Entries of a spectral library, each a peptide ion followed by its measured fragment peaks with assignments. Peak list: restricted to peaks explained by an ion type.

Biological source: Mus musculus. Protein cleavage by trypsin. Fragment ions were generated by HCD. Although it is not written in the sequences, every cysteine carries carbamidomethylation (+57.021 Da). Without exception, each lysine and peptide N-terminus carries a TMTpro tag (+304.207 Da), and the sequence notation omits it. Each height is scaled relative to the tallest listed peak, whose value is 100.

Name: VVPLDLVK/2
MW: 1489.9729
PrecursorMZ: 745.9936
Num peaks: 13
305.214 17 tag ion
376.288 15 a1
404.283 66 b1
451.320 59 y1
503.352 76 b2
550.389 14 y2
663.472 26 y3
778.500 14 y4
828.514 31 b5
941.600 12 b6
988.636 100 y6
1040.668 15 b7
1087.705 30 y7
Chance of being right: 0.99